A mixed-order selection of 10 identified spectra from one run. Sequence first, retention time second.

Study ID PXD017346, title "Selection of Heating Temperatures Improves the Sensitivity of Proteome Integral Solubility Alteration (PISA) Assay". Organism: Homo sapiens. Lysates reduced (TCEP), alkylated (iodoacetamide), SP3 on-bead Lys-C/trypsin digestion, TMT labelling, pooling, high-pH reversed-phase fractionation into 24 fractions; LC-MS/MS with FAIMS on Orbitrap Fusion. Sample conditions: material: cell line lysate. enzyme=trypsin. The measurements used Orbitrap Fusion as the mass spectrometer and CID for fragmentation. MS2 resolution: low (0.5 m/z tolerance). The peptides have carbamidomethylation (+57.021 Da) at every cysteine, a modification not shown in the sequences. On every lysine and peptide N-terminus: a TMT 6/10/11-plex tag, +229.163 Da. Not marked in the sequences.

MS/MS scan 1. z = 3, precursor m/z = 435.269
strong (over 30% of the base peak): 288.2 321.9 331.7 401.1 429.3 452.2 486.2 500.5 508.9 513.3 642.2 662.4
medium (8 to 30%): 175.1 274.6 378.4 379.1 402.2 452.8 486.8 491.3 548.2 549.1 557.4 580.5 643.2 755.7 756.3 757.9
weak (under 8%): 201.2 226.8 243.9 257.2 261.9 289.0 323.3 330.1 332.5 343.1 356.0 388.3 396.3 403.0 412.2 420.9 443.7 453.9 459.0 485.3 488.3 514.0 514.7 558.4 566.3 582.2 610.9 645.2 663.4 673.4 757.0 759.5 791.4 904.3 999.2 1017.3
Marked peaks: y1 175.1; y2 288.2; y3 401.1; y4 548.2; y4(2+) 274.6; y5 662.4; y5(2+) 331.7; y6 791.4; y6(2+) 396.3; y7 904.3; y7(2+) 452.8; b1 343.1; b3 513.3; b4 642.2; b4(2+) 321.9; b5 756.3; b5(2+) 378.4; b6(2+) 452.2; b7(2+) 508.9; a3 485.3; parent-18(3+) 429.3; b4 isotope 643.2; y5 isotope 663.4
Matches:
1. IGLENFLLR - 99%
Recorded at 47.6 min

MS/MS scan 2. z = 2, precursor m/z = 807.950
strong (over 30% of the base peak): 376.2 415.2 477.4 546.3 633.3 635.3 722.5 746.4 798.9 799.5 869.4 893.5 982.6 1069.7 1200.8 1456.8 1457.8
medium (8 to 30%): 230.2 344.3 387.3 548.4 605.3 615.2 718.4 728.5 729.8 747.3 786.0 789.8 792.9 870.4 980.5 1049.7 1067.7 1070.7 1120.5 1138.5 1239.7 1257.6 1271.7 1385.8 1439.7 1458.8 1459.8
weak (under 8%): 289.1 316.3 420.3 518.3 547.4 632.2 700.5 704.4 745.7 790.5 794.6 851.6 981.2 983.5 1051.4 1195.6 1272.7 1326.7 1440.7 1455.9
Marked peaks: y1 376.2; y2 477.4; y3 548.4; y4 635.3; y5 722.5; y6 869.4; y7 982.6; y8 1069.7; y9 1200.8; y10 1271.7; b1 344.3; b2 415.2; b3 546.3; b4 633.3; b5 746.4; b6 893.5; b7 980.5; b8 1067.7; b9 1138.5; b10 1239.7; y5-18 704.4; y6-18 851.6; b4-18 615.2; b5-18 728.5; b9-18 1120.5; a1 316.3; a2 387.3; a3 518.3; a4 605.3; a5 718.4; parent-18(2+) 798.9; b3 isotope 547.4; b5 isotope 747.3; y6 isotope 870.4; y7 isotope 983.5; y8 isotope 1070.7; y10 isotope 1272.7
Matches:
1. NAMSIFSSATK - 99%
Recorded at 27.3 min

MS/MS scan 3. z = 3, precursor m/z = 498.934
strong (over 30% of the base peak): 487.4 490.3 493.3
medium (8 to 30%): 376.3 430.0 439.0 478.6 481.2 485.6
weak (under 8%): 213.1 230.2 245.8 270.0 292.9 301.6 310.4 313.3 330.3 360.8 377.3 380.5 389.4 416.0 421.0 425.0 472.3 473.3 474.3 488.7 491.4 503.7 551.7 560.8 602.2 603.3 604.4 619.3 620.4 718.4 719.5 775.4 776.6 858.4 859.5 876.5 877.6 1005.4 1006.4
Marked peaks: y1 376.3; y2 490.3; y2(2+) 245.8; y3 619.3; b3 603.3; b4 718.4; b5 775.4; b6 876.5; b6(2+) 439.0; y2-17 473.3; b6-18 858.4; b6-18(2+) 430.0; parent-18(3+) 493.3; y1 isotope 377.3; y2-17 isotope 474.3; y2 isotope 491.4; b3 isotope 604.4; y3 isotope 620.4; b4 isotope 719.5; b5 isotope 776.6; b6-18 isotope 859.5
Matches:
1. IEMDGTENK - 99%
Recorded at 8.9 min

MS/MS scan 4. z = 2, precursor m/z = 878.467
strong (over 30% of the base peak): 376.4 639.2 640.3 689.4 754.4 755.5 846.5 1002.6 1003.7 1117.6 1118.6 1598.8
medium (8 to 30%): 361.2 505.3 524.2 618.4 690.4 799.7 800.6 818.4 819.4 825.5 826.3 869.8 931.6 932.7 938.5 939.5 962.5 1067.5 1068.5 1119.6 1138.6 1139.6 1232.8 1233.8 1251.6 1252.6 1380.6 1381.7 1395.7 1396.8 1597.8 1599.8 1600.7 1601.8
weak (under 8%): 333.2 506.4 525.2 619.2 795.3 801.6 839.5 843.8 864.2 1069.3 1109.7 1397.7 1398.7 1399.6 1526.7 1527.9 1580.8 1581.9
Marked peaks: y1 376.4; y2 505.3; y3 618.4; y4 689.4; y5 818.4; y6 931.6; y7 1002.6; y8 1117.6; y9 1232.8; y10 1395.7; b1 361.2; b2 524.2; b3 639.2; b4 754.4; b5 825.5; b6 938.5; b7 1067.5; b8 1138.6; b9 1251.6; b10 1380.6; a1 333.2; parent-18(2+) 869.8; b3 isotope 640.3; y4 isotope 690.4; b4 isotope 755.5; b5 isotope 826.3; y7 isotope 1003.7
Matches:
1. MYDDAIEAIEK - 99%
Recorded at 31.9 min

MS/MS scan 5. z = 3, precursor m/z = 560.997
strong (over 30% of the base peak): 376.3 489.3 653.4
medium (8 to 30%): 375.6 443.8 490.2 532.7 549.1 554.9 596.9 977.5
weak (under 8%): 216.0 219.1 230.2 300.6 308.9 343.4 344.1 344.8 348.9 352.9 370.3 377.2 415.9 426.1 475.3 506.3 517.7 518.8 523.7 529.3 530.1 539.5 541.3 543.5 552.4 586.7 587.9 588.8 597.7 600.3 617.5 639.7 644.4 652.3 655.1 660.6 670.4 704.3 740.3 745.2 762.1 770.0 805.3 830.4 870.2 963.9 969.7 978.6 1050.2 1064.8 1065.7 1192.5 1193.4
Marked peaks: y1 376.3; y2 489.3; y3 617.5; y4 704.3; y4(2+) 352.9; b3 541.3; b4 670.4; b5 830.4; b5(2+) 415.9; b6 977.5; b7(2+) 532.7; b8 1192.5; b8(2+) 596.9; b9(2+) 653.4; b4-18 652.3; b8-18(2+) 587.9; b9-18(2+) 644.4; parent-18(3+) 554.9; y1 isotope 377.2; y2 isotope 490.2; b6 isotope 978.6; b8 isotope 1193.4
Matches:
1. LVVECFSQLK - 99%
Recorded at 37.4 min

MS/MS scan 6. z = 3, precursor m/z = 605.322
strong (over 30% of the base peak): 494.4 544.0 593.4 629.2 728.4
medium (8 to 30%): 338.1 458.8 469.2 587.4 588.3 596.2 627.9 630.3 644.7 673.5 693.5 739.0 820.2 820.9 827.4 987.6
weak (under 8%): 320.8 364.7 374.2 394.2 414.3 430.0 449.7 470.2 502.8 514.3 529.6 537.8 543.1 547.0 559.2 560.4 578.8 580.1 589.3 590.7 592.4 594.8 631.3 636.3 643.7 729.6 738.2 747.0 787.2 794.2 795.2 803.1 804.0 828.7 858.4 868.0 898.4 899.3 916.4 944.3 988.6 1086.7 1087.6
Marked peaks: y2 338.1; y3 469.2; y4 629.2; y5 728.4; y6 827.4; y6(2+) 414.3; y7 898.4; y8(2+) 514.3; y10(2+) 636.3; b6(2+) 458.8; b7 987.6; b7(2+) 494.4; b8 1086.7; b8(2+) 544.0; b9(2+) 593.4; b10(2+) 673.5; b11(2+) 739.0; y3 isotope 470.2; y4 isotope 630.3; y5 isotope 729.6; y7 isotope 899.3; b7 isotope 988.6; b8 isotope 1087.6
Matches:
1. SILPFEAVVCMYR - 99%
Recorded at 58.2 min

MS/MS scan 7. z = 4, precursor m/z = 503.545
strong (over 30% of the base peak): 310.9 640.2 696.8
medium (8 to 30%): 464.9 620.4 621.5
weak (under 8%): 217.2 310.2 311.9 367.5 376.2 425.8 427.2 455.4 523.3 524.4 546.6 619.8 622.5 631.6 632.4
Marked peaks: y1 376.2; y2 523.3; y3 620.4; y3(2+) 310.9; b8(2+) 546.6; b9(2+) 640.2; b10(2+) 696.8; y2 isotope 524.4; y3 isotope 621.5
Matches:
1. GFVHPDPLWIPFK - 99%
Recorded at 53.1 min

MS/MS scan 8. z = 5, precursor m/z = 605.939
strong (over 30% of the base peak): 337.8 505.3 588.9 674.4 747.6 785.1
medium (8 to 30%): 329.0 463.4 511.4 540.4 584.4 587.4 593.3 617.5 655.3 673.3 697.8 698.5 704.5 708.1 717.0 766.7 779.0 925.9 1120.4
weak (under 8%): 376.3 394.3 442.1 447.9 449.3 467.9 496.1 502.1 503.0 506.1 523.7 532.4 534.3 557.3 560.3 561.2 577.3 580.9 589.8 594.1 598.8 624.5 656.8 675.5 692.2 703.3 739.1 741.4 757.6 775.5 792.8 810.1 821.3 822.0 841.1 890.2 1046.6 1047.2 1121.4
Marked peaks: y1 376.3; y2 463.4; y3 577.3; y4 674.4; y4(2+) 337.8; y8(2+) 588.9; y10(2+) 704.5; y11(2+) 747.6; y13(2+) 841.1; b1 587.4; b7(2+) 593.3; b8(2+) 673.3; b9(2+) 717.0; b10(2+) 766.7; b11(2+) 810.1; b12(2+) 890.2; b13(2+) 925.9; b16(2+) 1120.4; y3-17 560.3; y4 isotope 675.5
Matches:
1. KLDSLGLCSVSCALEFIPNSK - 99%
Recorded at 59.3 min

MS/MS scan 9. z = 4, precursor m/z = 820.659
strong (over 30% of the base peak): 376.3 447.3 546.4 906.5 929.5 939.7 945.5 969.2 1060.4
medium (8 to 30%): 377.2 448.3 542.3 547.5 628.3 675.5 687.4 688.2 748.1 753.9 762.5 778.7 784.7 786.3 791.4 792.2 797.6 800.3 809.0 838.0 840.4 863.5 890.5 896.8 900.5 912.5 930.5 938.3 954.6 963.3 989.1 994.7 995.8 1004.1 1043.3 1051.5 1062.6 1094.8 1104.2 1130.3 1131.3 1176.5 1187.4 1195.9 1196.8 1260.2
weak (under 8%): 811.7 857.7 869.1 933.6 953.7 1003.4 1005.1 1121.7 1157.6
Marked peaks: y1 376.3; y2 447.3; y3 546.4; y4 675.5; y5 762.5; y6 890.5; y15(2+) 896.8; b3 542.3; b6 929.5; b8 1157.6; b15(2+) 938.3; b16(2+) 1003.4; b17(2+) 1060.4; b20(2+) 1195.9; y1 isotope 377.2; y2 isotope 448.3; y3 isotope 547.5; b6 isotope 930.5
Matches:
1. QLAEEEPMDTDQGNSMLSAIQSEVAK - 99%
Recorded at 46.6 min

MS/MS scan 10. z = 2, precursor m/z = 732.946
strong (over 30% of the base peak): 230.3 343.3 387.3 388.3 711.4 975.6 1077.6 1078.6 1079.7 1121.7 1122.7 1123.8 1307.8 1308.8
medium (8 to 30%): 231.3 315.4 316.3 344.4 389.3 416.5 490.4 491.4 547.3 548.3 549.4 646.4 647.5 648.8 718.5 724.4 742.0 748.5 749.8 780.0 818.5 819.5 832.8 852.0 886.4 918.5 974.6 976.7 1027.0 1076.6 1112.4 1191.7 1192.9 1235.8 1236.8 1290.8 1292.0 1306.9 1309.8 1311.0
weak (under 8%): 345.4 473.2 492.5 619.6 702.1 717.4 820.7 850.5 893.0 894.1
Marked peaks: y3 548.3; y4 647.5; y5 718.5; y8 975.6; y9 1122.7; b1 343.3; b2 490.4; b4 646.4; b6 818.5; b2-17 473.2; a1 315.4; y8 isotope 976.7
Matches:
1. LFVGTAVDGK - 90%
2. LFGVTAVDGK - 10%
These differ by one swap of neighbours.
Recorded at 48.1 min